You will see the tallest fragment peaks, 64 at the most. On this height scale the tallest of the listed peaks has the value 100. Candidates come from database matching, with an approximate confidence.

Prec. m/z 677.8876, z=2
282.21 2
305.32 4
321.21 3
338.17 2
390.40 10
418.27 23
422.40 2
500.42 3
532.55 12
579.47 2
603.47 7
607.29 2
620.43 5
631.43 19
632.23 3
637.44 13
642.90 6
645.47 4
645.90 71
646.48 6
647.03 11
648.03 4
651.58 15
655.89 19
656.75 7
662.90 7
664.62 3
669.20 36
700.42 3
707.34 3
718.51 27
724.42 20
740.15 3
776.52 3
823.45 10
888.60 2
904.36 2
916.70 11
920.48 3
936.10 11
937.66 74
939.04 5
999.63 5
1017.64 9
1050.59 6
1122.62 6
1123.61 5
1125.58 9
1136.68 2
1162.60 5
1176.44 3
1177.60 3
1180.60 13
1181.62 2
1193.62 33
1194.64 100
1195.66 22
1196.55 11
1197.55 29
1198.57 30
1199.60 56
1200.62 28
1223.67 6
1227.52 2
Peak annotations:
y2-NH3	321.21
y2	338.17
a1	390.40
b1	418.27
b2	532.55
a3	603.47
y5-NH3	620.43
b3	631.43
b3 M+1	632.23
y5	637.44
prec-H2O²⁺	669.20
b4-H2O	700.42
y6-NH3	707.34
b4	718.51
y6	724.42
y7	823.45
a6	888.60
b6	916.70
y8-NH3	920.48
y8	937.66
b7-H2O	999.63
b7	1017.64
b8-H2O	1162.60
b8	1180.60
b8 M+1	1181.62
Putative IDs:
* (tmtpro)-INVSPTTYR, 99%
Monoisotopic mass: 1353.7577 Da
Precursor mass error: +2.2 ppm
Cleavages seen: 7 of 8
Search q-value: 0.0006
Neutral mass: 1353.761 Da
Stretches of unproven order: P5-T6

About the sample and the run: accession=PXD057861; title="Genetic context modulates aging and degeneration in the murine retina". The biological source of the sample is Mus musculus. Conditions of this sample: material: retina; mixed conditions: nine mouse strains at 4, 12 and 18 months, both sexes, plus pooled carrier channel. Proteins were proteolysed with trypsin. MS instrument: Orbitrap Eclipse | fragmentation: CID. Expect fragment mass errors of up to 0.5 m/z.